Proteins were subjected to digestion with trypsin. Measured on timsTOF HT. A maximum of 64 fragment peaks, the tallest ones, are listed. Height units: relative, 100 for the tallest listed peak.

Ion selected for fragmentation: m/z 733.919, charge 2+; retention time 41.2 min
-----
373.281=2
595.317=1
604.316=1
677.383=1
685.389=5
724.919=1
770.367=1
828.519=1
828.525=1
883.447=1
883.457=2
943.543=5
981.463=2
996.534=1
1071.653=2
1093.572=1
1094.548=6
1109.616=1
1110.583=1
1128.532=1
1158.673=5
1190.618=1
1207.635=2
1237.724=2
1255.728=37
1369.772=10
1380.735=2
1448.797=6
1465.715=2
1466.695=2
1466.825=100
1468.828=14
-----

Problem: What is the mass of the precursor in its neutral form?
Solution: 1465.823 Da, calculated as (m/z − 1.00728) × 2.

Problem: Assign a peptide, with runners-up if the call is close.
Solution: PNPSKDEVNILLK (firm)

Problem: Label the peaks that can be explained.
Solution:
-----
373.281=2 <y3>
595.317=1 <b11-H2O(2+)>
604.316=1 <b11(2+)>
677.383=1 <n/a>
685.389=5 <y12(2+)>
724.919=1 <n/a>
770.367=1 <n/a>
828.519=1 <y7>
828.525=1 <n/a>
883.447=1 <n/a>
883.457=2 <n/a>
943.543=5 <y8>
981.463=2 <b9>
996.534=1 <n/a>
1071.653=2 <y9>
1093.572=1 <n/a>
1094.548=6 <b10>
1109.616=1 <n/a>
1110.583=1 <n/a>
1128.532=1 <n/a>
1158.673=5 <y10>
1190.618=1 <b11-NH3>
1207.635=2 <b11>
1237.724=2 <y11-H2O>
1255.728=37 <y11>
1369.772=10 <y12>
1380.735=2 <n/a>
1448.797=6 <n/a>
1465.715=2 <n/a>
1466.695=2 <n/a>
1466.825=100 <precursor>
1468.828=14 <n/a>
-----